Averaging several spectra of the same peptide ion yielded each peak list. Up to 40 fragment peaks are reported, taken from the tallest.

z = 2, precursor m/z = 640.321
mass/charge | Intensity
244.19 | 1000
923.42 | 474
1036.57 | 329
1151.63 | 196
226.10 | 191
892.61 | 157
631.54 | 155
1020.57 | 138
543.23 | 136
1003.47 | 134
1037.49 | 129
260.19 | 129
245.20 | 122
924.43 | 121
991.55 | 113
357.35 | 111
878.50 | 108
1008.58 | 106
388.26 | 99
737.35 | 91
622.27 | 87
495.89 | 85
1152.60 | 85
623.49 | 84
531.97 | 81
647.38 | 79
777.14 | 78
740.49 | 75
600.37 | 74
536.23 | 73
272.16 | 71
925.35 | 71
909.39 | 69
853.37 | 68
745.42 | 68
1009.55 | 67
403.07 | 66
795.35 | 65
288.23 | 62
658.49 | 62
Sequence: KMQSFDADIPK, 99%
Mods: none | Calculated monoisotopic mass: 1278.6278 Da | Intensity explained: 67% | Bonds covered: 7 of 10 | From protein: 3-dehydroquinate dehydratase (aroD, P05194) | Location: 160-170
Interpreted peaks: 244.19 (y2), 260.19 (b2), 272.16 (y5^2), 357.35 (y3), 388.26 (b3), 543.23 (y5), 622.27 (b5), 631.54 (prec-H2O^2), 658.49 (y6), 737.35 (b6), 892.61 (y8), 923.42 (b8), 924.43 (b8 13C), 1003.47 (y9-NH3), 1020.57 (y9), 1036.57 (b9), 1037.49 (b9 13C), 1151.63 (y10), 1152.60 (y10 13C)

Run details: The sample was obtained from Escherichia coli. Fragmentation type: HCD. MS2 resolution: low (0.5 m/z tolerance).